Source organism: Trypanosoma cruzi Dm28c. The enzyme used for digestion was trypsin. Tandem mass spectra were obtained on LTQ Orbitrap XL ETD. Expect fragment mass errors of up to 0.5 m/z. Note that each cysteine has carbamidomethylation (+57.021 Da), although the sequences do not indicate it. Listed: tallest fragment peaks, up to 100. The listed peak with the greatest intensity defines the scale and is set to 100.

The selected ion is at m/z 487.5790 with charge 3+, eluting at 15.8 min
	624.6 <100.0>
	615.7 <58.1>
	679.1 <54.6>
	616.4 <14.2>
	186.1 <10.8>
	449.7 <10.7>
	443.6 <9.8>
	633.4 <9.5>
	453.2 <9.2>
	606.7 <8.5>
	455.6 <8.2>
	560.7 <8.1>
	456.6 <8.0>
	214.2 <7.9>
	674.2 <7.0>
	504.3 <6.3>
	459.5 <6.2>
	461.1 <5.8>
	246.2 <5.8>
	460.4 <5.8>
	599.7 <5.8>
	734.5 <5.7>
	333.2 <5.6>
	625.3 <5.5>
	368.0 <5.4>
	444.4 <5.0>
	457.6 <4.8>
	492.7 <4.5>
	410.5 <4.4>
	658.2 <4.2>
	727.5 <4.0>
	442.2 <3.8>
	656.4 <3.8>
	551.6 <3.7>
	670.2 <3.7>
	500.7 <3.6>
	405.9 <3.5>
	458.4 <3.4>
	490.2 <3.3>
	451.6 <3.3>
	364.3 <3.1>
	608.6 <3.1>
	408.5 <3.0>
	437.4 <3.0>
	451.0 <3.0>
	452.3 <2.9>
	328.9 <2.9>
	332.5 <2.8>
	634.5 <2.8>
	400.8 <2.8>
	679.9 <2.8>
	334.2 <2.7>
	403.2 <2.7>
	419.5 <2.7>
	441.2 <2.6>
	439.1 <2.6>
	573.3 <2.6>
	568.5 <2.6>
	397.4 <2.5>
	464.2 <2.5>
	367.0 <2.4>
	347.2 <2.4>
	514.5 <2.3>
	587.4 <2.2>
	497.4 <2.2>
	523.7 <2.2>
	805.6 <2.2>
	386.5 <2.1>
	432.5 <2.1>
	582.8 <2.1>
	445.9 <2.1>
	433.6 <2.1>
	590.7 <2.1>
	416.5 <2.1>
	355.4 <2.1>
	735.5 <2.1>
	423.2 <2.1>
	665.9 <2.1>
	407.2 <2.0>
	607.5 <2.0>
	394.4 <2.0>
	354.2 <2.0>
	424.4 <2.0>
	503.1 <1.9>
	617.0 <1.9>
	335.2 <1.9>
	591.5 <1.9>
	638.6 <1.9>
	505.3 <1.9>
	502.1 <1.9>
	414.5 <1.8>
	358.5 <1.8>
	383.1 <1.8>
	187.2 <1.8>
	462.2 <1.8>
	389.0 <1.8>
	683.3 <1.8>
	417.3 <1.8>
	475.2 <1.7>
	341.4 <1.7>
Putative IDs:
- NVQKGEATEEEVK, confident, 99%
Mods: none
Formula: C60H101N17O25
Monoisotopic mass: 1459.7155 Da
Explained intensity: 32%
Cleavages seen: 8 of 12
Source protein: 60S ribosomal protein L13 (TCDM_00273, V5BX72)
Protein positions: 137-149
Organism: Trypanosoma cruzi
Peak labels: 186.1: a2, 214.2: b2, 246.2: y2, 449.7: y12(3+), 453.2: b4-NH3, 504.3: y4, 505.3: y4+i, 560.7: y10(2+), 624.6: y11(2+), 633.4: y5, 634.5: y5+i, 656.4: b6, 734.5: y6, 735.5: y6+i